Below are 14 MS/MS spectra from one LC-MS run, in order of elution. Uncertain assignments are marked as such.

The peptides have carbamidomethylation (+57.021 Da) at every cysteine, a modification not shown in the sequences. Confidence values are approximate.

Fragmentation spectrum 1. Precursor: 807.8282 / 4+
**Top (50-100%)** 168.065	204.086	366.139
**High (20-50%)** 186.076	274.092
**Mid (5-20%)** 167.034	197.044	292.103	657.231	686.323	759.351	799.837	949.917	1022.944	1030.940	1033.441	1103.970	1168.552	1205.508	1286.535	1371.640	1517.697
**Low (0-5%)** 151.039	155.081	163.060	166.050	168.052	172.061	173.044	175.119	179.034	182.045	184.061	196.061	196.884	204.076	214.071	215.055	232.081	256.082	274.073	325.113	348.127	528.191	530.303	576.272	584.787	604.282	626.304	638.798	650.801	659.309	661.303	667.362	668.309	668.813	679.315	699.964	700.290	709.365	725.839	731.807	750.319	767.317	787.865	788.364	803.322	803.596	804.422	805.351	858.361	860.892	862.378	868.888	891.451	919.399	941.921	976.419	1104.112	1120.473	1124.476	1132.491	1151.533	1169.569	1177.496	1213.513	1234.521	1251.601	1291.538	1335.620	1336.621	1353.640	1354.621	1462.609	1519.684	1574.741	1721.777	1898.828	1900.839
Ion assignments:
y1 +R 175.119
y4 +QLN 530.303
y5 +H 667.362
y6 +H 804.422
y7 +S 891.451
b6 767.317
oxonium HexNAc-2H2O 168.065
oxonium HexNAc-H2O 186.076
oxonium HexNAc 204.086
oxonium NeuAc-H2O 274.092
oxonium NeuAc 292.103
oxonium HexHexNAc 366.139
oxonium Hex2HexNAc 528.191
Y0²⁺ 584.787
oxonium HexHexNAcNeuAc 657.231
Y1²⁺ 686.323
Y1+Fuc²⁺ 759.351
Y2²⁺ 787.865
Y2+Fuc²⁺ 860.892
Y3²⁺ 868.888
Y4²⁺ 949.917
Y5²⁺ 1030.940
Y0 1168.552
Y1 1371.640
Y1+Fuc 1517.697
Y4 1898.828
Y2²⁺+i 788.364
Potential peptides:
1) N(+2059.73)YSHHQLNR (high)

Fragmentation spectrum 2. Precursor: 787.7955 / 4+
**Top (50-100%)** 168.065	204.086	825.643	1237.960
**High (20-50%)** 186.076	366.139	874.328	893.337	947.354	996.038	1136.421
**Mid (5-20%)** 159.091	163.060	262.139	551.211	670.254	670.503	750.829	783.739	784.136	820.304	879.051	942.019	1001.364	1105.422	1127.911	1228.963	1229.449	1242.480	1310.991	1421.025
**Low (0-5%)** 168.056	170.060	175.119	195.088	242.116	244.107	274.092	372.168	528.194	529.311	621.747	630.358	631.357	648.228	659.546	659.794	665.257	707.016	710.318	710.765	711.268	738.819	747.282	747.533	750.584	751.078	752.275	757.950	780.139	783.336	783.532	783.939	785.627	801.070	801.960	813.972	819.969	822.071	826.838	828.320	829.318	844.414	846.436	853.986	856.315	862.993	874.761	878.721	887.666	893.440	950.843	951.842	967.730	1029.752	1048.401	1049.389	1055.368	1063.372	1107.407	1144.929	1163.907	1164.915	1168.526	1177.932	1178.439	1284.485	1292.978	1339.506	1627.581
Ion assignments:
y2 +DK 262.139
y4 +CE 551.211
y5 +N 665.257
y6 +Y 828.320
y8 +GY 1048.401
y9 +G 1105.422
y10 +H 1242.480
y10²⁺ 621.747
y15²⁺ 950.843
b2 +WG 244.107
b3 +Q 372.168
b17²⁺ 1063.372
y5-NH3 648.228
oxonium HexNAc-2H2O 168.065
oxonium HexNAc-H2O 186.076
oxonium HexNAc 204.086
oxonium HexHexNAc 366.139
oxonium Hex2HexNAc 528.194
Y2⁴⁺ 670.254
Y3⁴⁺ 710.765
Y0³⁺ 757.950
Y1³⁺ 825.643
Y1+Fuc³⁺ 874.328
Y2³⁺ 893.337
Y2+Fuc³⁺ 942.019
Y3³⁺ 947.354
Y4³⁺ 1001.364
Y0²⁺ 1136.421
Y1²⁺ 1237.960
Y1+Fuc²⁺ 1310.991
Y2²⁺ 1339.506
HG internal 195.088
imm. W 159.091
Y2⁴⁺+i 670.503
Potential peptides:
1) WGQN(+876.32)CSCHHGGYYNCEDK (high)

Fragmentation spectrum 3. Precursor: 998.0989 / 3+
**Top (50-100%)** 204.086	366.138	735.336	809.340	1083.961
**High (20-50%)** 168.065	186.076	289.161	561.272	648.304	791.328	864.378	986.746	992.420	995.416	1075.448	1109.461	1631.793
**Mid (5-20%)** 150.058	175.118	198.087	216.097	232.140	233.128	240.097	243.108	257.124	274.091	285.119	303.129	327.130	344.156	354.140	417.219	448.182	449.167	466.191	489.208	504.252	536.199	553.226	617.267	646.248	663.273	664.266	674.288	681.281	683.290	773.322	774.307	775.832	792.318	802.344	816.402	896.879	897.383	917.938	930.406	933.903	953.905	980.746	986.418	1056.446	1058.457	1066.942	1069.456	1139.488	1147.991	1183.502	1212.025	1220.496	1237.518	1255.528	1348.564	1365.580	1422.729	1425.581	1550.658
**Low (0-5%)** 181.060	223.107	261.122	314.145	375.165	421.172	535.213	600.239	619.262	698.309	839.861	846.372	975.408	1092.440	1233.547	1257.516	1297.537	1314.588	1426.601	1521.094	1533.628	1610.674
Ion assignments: none
Potential peptides: no peptide assigned

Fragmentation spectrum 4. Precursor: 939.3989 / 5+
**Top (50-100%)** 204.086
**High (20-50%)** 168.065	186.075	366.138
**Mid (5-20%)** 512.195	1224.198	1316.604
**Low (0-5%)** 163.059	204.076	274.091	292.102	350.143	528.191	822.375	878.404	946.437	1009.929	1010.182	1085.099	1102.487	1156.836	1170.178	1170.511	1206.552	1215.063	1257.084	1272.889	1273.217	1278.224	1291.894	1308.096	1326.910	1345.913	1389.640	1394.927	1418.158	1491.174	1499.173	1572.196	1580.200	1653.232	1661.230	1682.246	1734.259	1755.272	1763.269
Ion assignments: none
Potential peptides: not identified

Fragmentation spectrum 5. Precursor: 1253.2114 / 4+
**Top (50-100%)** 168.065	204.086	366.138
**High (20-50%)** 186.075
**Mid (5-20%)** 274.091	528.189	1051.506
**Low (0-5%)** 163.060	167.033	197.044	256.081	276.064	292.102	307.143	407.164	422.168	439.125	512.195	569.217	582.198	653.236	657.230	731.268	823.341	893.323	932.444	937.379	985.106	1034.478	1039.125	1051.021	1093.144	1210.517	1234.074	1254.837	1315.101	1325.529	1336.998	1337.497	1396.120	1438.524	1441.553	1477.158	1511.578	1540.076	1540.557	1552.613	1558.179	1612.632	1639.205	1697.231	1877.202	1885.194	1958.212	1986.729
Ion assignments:
y2 +CK 307.143
y3 +D 422.168
y4 +C 582.198
y5 +A 653.236
y7 +GL 823.341
y8 +N 937.379
y11 +DCL 1325.529
y13 +AD 1511.578
y14 +T 1612.632
b2 +CD 276.064
b3 +Y 439.125
oxonium HexNAc-2H2O 168.065
oxonium HexNAc-H2O 186.075
oxonium HexNAc 204.086
oxonium HexHexNAc 366.138
oxonium HexHexNAcFuc 512.195
oxonium Hex2HexNAc 528.189
Y0²⁺ 1336.998
Y1²⁺ 1438.524
Y2²⁺ 1540.076
Y0²⁺+i 1337.497
Potential peptides:
1) CDYYGCNQTADDCLNGLACDCK plus an N-glycan near 2337 Da; its composition is open (high)

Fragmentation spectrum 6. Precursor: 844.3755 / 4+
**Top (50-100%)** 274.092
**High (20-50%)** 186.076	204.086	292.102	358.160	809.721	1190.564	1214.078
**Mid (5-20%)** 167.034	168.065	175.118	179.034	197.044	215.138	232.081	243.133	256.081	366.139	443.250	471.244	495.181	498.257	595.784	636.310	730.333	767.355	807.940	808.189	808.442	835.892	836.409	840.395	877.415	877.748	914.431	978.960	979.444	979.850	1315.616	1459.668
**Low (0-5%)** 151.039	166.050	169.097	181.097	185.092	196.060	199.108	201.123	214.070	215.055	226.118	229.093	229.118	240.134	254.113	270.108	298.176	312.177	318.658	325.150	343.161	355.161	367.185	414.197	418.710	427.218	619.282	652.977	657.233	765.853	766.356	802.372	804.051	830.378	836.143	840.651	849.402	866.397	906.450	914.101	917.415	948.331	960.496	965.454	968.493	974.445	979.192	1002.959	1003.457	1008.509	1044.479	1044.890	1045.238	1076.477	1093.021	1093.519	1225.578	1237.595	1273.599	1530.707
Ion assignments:
y1 +R 175.118
y2 +H 312.177
y7 836.409
y7²⁺ 418.710
y8 +E 965.454
y9 +Q 1093.519
y10 +P 1190.564
y10²⁺ 595.784
y13 +PGD 1459.668
y13²⁺ 730.333
y14 +A 1530.707
y14²⁺ 765.853
y15²⁺ +E 830.378
y18²⁺ +PTV 978.960
y18³⁺ 652.977
y20²⁺ +DL 1093.021
b2 +LE 243.133
b3 +D 358.160
b4 +L 471.244
b9 968.493
b12 +PGD 1237.595
y9-NH3 1076.477
a2 215.138
a4 443.250
oxonium HexNAc-2H2O 168.065
oxonium HexNAc-H2O 186.076
oxonium HexNAc 204.086
oxonium NeuAc-H2O 274.092
oxonium NeuAc 292.102
oxonium HexHexNAc 366.139
oxonium HexHexNAcNeuAc 657.233
Y0³⁺ 809.721
Y1³⁺ 877.415
Y0²⁺ 1214.078
Y1²⁺ 1315.616
AP internal 169.097
PT-H2O internal 181.097
PT internal 199.108
TV internal 201.123
PQ internal 226.118
NN internal 229.093
DL internal 229.118
PGD internal 270.108
PTV internal 298.176
PQE internal 355.161
DLPT internal 427.218
PTVEA internal 498.257
y14²⁺+i 766.356
Y1³⁺+i 877.748
Potential peptides:
1) LEDLPT(+947.32)VEAPGDPQEPQNNAHR (high)

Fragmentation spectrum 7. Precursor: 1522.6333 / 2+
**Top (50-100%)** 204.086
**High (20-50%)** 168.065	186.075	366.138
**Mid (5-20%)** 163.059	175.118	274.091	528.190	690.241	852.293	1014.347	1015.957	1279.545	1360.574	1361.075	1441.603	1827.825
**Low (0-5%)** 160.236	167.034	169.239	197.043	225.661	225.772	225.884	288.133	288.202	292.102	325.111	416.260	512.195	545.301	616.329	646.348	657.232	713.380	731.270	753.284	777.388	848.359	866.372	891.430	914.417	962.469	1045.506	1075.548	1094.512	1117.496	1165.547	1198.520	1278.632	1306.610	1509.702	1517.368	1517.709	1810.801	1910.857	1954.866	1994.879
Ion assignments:
y1 +R 175.118
y2 +I 288.202
y3 +Q 416.260
y4 +E 545.301
y5 +T 646.348
y6 +M 777.388
y7 +N 891.430
y8 +A 962.469
y9 +L 1075.548
y11 +CA 1306.610
b7 753.284
b8 +L 866.372
b3-H2O 288.133
b8-H2O 848.359
oxonium HexNAc-2H2O 168.065
oxonium HexNAc-H2O 186.075
oxonium HexNAc 204.086
oxonium HexHexNAc 366.138
oxonium Hex2HexNAc 528.190
Y0²⁺ 914.417
Y1²⁺ 1015.957
Y2²⁺ 1117.496
Y3²⁺ 1198.520
Y4²⁺ 1279.545
Y5²⁺ 1360.574
Y0 1827.825
Y5²⁺+i 1361.075
Potential peptides:
1) GTFTDCALANMTEQIR, glycosylated (about 1216 Da of glycan, composition uncertain) (high)

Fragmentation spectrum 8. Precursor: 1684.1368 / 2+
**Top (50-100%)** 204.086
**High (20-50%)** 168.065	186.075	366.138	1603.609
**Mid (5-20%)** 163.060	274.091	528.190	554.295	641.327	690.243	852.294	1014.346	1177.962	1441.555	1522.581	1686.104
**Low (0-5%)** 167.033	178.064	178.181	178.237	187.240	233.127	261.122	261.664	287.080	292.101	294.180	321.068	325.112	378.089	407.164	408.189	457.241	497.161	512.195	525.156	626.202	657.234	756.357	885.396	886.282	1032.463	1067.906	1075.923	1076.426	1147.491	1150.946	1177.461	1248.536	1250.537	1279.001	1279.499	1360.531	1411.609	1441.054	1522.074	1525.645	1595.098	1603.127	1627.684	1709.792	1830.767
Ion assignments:
y2 +FK 294.180
y3 +Y 457.241
y4 +P 554.295
y5 +S 641.327
y6 +D 756.357
y7 +E 885.396
y8 +F 1032.463
y9 +D 1147.491
y10 +T 1248.536
y11 +Y 1411.609
y12 +N 1525.645
y15 +GFT 1830.767
b2 +CC 321.068
b3 +G 378.089
b4 +F 525.156
b5 +T 626.202
b7-NH3 886.282
a4 497.161
oxonium HexNAc-2H2O 168.065
oxonium HexNAc-H2O 186.075
oxonium HexNAc 204.086
oxonium HexHexNAc 366.138
oxonium Hex2HexNAc 528.190
Y0²⁺ 1075.923
Y1²⁺ 1177.461
Y2²⁺ 1279.001
Y4²⁺ 1441.054
Y5²⁺ 1522.074
PY-CO internal 233.127
PY internal 261.122
PYF internal 408.189
Y1²⁺+i 1177.962
Y2²⁺+i 1279.499
Y4²⁺+i 1441.555
Potential peptides:
1) CCGFTNYTDFEDSPYFK, glycosylated (about 1216 Da of glycan, composition uncertain) (high)

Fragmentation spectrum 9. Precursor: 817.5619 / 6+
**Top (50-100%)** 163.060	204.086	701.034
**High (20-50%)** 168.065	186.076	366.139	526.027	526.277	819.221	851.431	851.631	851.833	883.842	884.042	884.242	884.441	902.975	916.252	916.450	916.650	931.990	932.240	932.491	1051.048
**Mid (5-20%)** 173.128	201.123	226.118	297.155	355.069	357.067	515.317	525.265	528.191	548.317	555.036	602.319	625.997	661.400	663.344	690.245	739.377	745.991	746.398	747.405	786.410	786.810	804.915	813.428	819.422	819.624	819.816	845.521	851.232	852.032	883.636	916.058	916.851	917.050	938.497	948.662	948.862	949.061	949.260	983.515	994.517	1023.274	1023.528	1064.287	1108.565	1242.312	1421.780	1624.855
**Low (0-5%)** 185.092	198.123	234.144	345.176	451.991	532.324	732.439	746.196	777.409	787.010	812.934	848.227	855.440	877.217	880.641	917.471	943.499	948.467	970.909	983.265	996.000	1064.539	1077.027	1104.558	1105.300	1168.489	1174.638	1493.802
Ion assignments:
y2 +SK 234.144
y4 +YQ 525.265
y8 943.499
y13 1493.802
y13²⁺ 747.405
y14²⁺ +D 804.915
y16²⁺ +PV 902.975
y16³⁺ 602.319
y17²⁺ +A 938.497
y17³⁺ 625.997
y19²⁺ +PQ 1051.048
y19³⁺ 701.034
y20²⁺ +D 1108.565
y20³⁺ 739.377
b2 +LS 201.123
b5 +PIH 548.317
b6 +I 661.400
b7 +A 732.439
b8 +L 845.521
b13 1421.780
y3-NH3 345.176
a2 173.128
oxonium HexNAc-2H2O 168.065
oxonium HexNAc-H2O 186.076
oxonium HexNAc 204.086
oxonium HexHexNAc 366.139
oxonium Hex2HexNAc 528.191
Y2⁵⁺ 786.410
Y4⁵⁺ 851.232
Y5⁵⁺ 883.636
Y1⁴⁺ 931.990
Y3⁴⁺ 1023.274
Y1³⁺ 1242.312
PQA internal 297.155
PIHIA internal 532.324
Y4⁵⁺+i 851.431
Y4⁵⁺+2i 851.631
Y4⁵⁺+3i 851.833
Y5⁵⁺+i 883.842
Y5⁵⁺+2i 884.042
Y5⁵⁺+3i 884.242
Y1⁴⁺+i 932.240
Y1⁴⁺+2i 932.491
Y3⁴⁺+i 1023.528
Potential peptides:
1) LSPIHIALN(+1378.48)FSLDPQAPVDSHGLRPALHYQSK (high)

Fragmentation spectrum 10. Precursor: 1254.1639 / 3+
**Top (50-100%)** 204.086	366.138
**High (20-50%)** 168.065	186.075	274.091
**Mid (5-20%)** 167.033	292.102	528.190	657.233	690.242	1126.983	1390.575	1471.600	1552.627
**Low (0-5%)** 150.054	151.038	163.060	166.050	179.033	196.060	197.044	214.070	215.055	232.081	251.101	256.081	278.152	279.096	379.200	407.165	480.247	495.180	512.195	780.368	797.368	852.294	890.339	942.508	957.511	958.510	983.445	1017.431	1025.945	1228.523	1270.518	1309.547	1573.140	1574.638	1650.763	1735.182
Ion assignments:
y2 +MK 278.152
y3 +T 379.200
y4 +T 480.247
y6 +WN 780.368
b2 +DY 279.096
b11 1270.518
b13-H2O 1552.627
a2 251.101
oxonium HexNAc-2H2O 168.065
oxonium HexNAc-H2O 186.075
oxonium HexNAc 204.086
oxonium NeuAc-H2O 274.091
oxonium NeuAc 292.102
oxonium HexHexNAc 366.138
oxonium Hex2HexNAc 528.190
oxonium HexHexNAcNeuAc 657.233
Y1²⁺ 1126.983
Y2²⁺ 1228.523
Y3²⁺ 1309.547
Y4²⁺ 1390.575
Y5²⁺ 1471.600
Potential peptides:
1) DYGSQEDFTQVWNTTMK with an N-glycan of about 1711 Da, composition not settled (high)

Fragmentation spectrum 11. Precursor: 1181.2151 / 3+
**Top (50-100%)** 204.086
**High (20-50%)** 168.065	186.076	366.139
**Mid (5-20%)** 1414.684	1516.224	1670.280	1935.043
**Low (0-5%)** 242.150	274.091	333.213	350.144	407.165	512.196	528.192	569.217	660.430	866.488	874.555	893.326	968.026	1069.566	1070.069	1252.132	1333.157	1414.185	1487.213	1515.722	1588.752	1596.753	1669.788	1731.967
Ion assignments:
y3 +SVK 333.213
y6 +TLL 660.430
y8 +TL 874.555
b2 +LQ 242.150
oxonium HexNAc-2H2O 168.065
oxonium HexNAc-H2O 186.076
oxonium HexNAc 204.086
oxonium HexHexNAc 366.139
oxonium HexHexNAcFuc 512.196
oxonium Hex2HexNAc 528.192
Y0²⁺ 866.488
Y1²⁺ 968.026
Y2²⁺ 1069.566
Y0 1731.967
Y1 1935.043
Y2²⁺+i 1070.069
Potential peptides:
1) LQLSNGN(+1809.67)MTLTLLSVK (high)

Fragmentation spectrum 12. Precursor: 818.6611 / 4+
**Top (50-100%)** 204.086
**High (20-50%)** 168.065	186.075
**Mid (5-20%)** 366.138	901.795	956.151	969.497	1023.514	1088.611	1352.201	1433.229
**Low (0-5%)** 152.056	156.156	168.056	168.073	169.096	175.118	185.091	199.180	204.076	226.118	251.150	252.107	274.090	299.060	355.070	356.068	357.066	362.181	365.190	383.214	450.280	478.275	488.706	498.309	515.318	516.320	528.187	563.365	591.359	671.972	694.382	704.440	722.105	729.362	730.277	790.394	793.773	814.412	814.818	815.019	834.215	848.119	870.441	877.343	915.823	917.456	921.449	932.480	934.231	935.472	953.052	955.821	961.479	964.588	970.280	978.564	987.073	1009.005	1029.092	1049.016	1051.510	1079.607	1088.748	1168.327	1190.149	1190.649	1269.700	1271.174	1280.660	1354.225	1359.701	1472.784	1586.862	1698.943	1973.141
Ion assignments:
y1 +R 175.118
y3 +AH 383.214
y11 1269.700
b4 478.275
b5 +L 591.359
b6 +L 704.440
b8 +LF 964.588
a2 199.180
a4 450.280
a5 563.365
oxonium HexNAc-2H2O 168.065
oxonium HexNAc-H2O 186.075
oxonium HexNAc 204.086
oxonium HexHexNAc 366.138
oxonium Hex2HexNAc 528.187
Y2³⁺ 793.773
Y4³⁺ 901.795
Y5³⁺ 955.821
Y0²⁺ 987.073
Y1²⁺ 1088.611
Y2²⁺ 1190.149
Y3²⁺ 1271.174
Y4²⁺ 1352.201
Y5²⁺ 1433.229
Y0 1973.141
HL internal 251.150
NH internal 252.107
LNH internal 365.190
Y5³⁺+i 956.151
Y2²⁺+i 1190.649
Potential peptides:
1) ILNHLLLFVN(+1298.48)QTLAAHR (high)

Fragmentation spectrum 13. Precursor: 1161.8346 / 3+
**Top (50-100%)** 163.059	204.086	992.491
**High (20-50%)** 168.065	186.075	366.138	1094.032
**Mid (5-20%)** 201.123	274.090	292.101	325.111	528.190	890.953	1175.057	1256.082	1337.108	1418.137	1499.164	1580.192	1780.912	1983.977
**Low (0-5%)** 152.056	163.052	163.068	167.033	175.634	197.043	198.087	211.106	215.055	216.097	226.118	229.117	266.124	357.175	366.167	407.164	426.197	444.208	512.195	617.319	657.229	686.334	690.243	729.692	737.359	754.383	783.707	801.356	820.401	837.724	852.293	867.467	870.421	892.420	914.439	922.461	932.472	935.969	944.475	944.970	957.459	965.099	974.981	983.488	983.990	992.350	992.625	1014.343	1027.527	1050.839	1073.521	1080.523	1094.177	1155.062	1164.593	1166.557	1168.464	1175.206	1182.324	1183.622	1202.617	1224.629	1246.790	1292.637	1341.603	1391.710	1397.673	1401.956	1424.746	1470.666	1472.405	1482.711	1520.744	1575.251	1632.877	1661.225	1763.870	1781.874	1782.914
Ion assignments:
y5 617.319
y6 +H 754.383
y7 +L 867.467
y10 +EDI 1224.629
y12 +SL 1424.746
b2 +DL 229.117
b3 +Q 357.175
b4 +S 444.208
b6 +LE 686.334
b7 +D 801.356
b8 +I 914.439
b9 +L 1027.527
b10 +H 1164.593
b11 +Q 1292.637
b12 +V 1391.710
b13 +E 1520.744
y6-NH3 737.359
b2-H2O 211.106
b4-H2O 426.197
a2 201.123
oxonium HexNAc-2H2O 168.065
oxonium HexNAc-H2O 186.075
oxonium HexNAc 204.086
oxonium HexHexNAc 366.138
oxonium Hex2HexNAc 528.190
Y2³⁺ 729.692
Y3³⁺ 783.707
Y4³⁺ 837.724
Y0²⁺ 890.953
Y1²⁺ 992.491
Y2²⁺ 1094.032
Y3²⁺ 1175.057
Y4²⁺ 1256.082
Y5²⁺ 1337.108
Y0 1780.912
Y1 1983.977
QS-H2O internal 198.087
QS internal 216.097
HQ internal 266.124
Potential peptides:
1) DLQSLEDILHQVENK with an N-glycan of about 1703 Da, composition not settled (high)

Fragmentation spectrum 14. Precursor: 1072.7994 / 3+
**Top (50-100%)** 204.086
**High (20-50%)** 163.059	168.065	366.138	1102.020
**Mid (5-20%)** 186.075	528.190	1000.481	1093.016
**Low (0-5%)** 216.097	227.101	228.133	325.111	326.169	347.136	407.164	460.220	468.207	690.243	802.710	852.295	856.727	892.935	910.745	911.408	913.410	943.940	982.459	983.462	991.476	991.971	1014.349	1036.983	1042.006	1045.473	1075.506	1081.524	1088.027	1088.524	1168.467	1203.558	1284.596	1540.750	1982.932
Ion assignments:
y16²⁺ 943.940
b2 +IN 228.133
b9 1075.506
b16²⁺ 913.410
oxonium HexNAc-2H2O 168.065
oxonium HexNAc-H2O 186.075
oxonium HexNAc 204.086
oxonium HexHexNAc 366.138
oxonium Hex2HexNAc 528.190
Y2³⁺ 802.710
Y3³⁺ 856.727
Y4³⁺ 910.745
Y0²⁺ 1000.481
Y1²⁺ 1102.020
Y2²⁺ 1203.558
Y3²⁺ 1284.596
Potential peptides:
1) IN(+1216.42)SSWEKETPGERSHSR (high)

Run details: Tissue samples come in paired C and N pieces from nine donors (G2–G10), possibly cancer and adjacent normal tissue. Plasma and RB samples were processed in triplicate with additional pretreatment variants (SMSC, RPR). Cleaved with trypsin. Fragmentation used: HCD.